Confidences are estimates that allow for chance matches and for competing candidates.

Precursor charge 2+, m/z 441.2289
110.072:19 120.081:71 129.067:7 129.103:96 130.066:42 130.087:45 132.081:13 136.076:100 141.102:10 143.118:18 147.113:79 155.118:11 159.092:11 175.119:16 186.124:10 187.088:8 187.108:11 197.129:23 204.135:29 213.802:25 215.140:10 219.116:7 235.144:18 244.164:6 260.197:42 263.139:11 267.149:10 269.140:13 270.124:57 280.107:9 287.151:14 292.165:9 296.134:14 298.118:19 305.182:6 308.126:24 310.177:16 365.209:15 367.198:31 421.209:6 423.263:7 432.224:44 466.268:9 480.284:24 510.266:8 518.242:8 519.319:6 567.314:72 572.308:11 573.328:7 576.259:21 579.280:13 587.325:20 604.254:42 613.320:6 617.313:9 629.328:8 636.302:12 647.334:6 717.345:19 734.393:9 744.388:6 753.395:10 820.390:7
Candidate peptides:
  QWSGYLK (confident, 99%)
Precursor mass error: -1.2 ppm | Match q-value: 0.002 | From protein: Carboxypeptidase (si:ch211-122f10.4, F1QYP6) | Residues: 41-47 | Organism: Danio rerio | Residues the ladder does not order: none
Identified fragments:
110.072 19 ?
120.081 71 ?
129.067 7 ?
129.103 96 y1-H2O
130.066 42 ?
130.087 45 y1-NH3
132.081 13 ?
136.076 100 immonium Y
141.102 10 ?
143.118 18 ?
147.113 79 y1
155.118 11 ?
159.092 11 immonium W
175.119 16 ?
186.124 10 ?
187.088 8 ?
187.108 11 ?
197.129 23 ?
204.135 29 ?
213.802 25 ?
215.140 10 ?
219.116 7 ?
235.144 18 ?
244.164 6 ?
260.197 42 y2
263.139 11 ?
267.149 10 ?
269.140 13 ?
270.124 57 ?
280.107 9 ?
287.151 14 a2
292.165 9 ?
296.134 14 ?
298.118 19 b2-NH3
305.182 6 ?
308.126 24 int. SGY
310.177 16 ?
365.209 15 ?
367.198 31 ?
421.209 6 int. SGYL
423.263 7 y3
432.224 44 parent-H2O++
466.268 9 ?
480.284 24 y4
510.266 8 ?
518.242 8 ?
519.319 6 ?
567.314 72 y5
572.308 11 ?
573.328 7 ?
576.259 21 ?
579.280 13 ?
587.325 20 ?
604.254 42 b5-H2O
613.320 6 ?
617.313 9 ?
629.328 8 ?
636.302 12 ?
647.334 6 ?
717.345 19 ?
734.393 9 ?
744.388 6 ?
753.395 10 y6
820.390 7 ?

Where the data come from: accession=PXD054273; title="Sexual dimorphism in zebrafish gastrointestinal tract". The biological source of the sample is Danio rerio. The sample: material: gastrointestinal tract. The protein sample was treated with trypsin for digestion. The mass spectrometer used was Q Exactive HF, with HCD as the fragmentation method.